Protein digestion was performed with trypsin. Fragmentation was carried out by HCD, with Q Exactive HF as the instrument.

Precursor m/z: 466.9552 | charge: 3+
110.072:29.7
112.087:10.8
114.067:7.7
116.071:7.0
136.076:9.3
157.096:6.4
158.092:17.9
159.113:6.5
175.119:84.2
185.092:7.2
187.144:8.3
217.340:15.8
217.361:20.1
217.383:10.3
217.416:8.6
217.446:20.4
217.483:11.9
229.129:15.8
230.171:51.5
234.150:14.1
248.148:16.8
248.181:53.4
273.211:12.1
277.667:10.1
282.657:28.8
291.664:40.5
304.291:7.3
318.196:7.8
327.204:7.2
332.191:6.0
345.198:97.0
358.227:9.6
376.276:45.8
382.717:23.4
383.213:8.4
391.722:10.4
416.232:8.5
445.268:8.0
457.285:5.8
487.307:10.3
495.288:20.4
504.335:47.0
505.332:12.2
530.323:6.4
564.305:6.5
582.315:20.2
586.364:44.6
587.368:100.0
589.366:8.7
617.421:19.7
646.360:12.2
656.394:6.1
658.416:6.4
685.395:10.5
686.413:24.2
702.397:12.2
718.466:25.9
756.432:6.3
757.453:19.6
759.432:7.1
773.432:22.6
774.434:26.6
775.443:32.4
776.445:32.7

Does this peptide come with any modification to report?
Yes. To be listed: a TMT 6/10/11-plex tag on the N-terminus and a TMT 6/10/11-plex tag on K8.

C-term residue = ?
Lysine, K.

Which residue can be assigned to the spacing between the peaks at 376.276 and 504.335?
The spacing of 128.059 matches glutamine (Q), whose residue mass is 128.059.

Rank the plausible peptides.
(+229.16)-QHSVTLQK(+229.16) - almost certain, 99%

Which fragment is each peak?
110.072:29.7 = imm. H
112.087:10.8 = unknown
114.067:7.7 = unknown
116.071:7.0 = unknown
136.076:9.3 = unknown
157.096:6.4 = unknown
158.092:17.9 = unknown
159.113:6.5 = unknown
175.119:84.2 = unknown
185.092:7.2 = unknown
187.144:8.3 = unknown
217.340:15.8 = unknown
217.361:20.1 = unknown
217.383:10.3 = unknown
217.416:8.6 = unknown
217.446:20.4 = unknown
217.483:11.9 = unknown
229.129:15.8 = unknown
230.171:51.5 = tag ion
234.150:14.1 = unknown
248.148:16.8 = b2++
248.181:53.4 = unknown
273.211:12.1 = unknown
277.667:10.1 = unknown
282.657:28.8 = b3-H2O++
291.664:40.5 = b3++
304.291:7.3 = unknown
318.196:7.8 = unknown
327.204:7.2 = unknown
332.191:6.0 = b4-H2O++
345.198:97.0 = unknown
358.227:9.6 = b1
376.276:45.8 = y1
382.717:23.4 = b5-H2O++
383.213:8.4 = b5-NH3++
391.722:10.4 = b5++
416.232:8.5 = unknown
445.268:8.0 = unknown
457.285:5.8 = unknown
487.307:10.3 = y2-NH3
495.288:20.4 = b2
504.335:47.0 = y2
505.332:12.2 = unknown
530.323:6.4 = unknown
564.305:6.5 = b3-H2O
582.315:20.2 = b3
586.364:44.6 = unknown
587.368:100.0 = unknown
589.366:8.7 = unknown
617.421:19.7 = y3
646.360:12.2 = unknown
656.394:6.1 = unknown
658.416:6.4 = unknown
685.395:10.5 = unknown
686.413:24.2 = unknown
702.397:12.2 = unknown
718.466:25.9 = y4
756.432:6.3 = unknown
757.453:19.6 = unknown
759.432:7.1 = unknown
773.432:22.6 = unknown
774.434:26.6 = unknown
775.443:32.4 = unknown
776.445:32.7 = unknown

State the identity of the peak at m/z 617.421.
The peak at m/z 617.421 is the ion y3, which here means the last 3 residues (LQK), charge 1+.

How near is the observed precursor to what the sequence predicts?
The calculated m/z equals 466.9538; accordingly, the error equals +2.9 ppm.

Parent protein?
Biorientation of chromosomes in cell division 1-like 1 (Bod1l1, M0RC54), residues 853 to 860; number of other genes with the same peptide: 1.

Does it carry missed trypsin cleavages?
No missed sites.